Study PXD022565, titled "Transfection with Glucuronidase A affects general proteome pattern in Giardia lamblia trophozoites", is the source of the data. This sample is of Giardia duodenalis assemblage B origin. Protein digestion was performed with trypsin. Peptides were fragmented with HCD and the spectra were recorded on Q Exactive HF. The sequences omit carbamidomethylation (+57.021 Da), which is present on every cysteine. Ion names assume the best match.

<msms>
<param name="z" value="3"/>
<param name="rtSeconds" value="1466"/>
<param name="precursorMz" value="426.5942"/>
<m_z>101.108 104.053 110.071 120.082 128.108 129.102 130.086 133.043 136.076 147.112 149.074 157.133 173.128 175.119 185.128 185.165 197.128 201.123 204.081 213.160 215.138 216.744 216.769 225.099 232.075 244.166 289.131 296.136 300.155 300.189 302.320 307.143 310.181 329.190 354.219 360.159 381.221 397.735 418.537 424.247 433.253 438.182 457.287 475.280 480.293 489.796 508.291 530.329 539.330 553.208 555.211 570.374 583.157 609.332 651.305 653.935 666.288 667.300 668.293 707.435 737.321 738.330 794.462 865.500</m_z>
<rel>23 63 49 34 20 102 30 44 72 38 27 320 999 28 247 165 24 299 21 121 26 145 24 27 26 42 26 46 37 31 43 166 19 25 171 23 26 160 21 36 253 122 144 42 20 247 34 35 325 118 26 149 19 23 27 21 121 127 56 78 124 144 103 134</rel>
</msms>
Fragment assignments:
y1 147.112
y2 244.166
y4 457.287
y5 570.374
y6 707.435
y6++ 354.219
y7 794.462
y7++ 397.735
y8 865.500
y8++ 433.253
y9++ 489.796
y10++ 539.330
b2 201.123
b3 300.189
y1-H2O 129.102
y1-NH3 130.086
y8-H2O++ 424.247
y10-H2O++ 530.329
a2 173.128
int LA-CO 157.133
int LA 185.128
int LV-CO 185.165
int LV 213.160
int SH 225.099
int ASH 296.136
immonium K 101.108
immonium H 110.071
Best hit: SLVLASHLGRPK
Confidence in the match: 0.99
Mods: none; Chemical formula: C57H100N18O15; Monoisotopic mass: 1276.7616 Da; Precursor mass error: -0.6 ppm; Share of listed intensity explained: 69%; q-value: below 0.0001; Source protein: Phosphoglycerate kinase (QR46_0733, A0A132NYP6); Location: 57-68; Order not fixed by the main ion series: S1-L2, G9-R10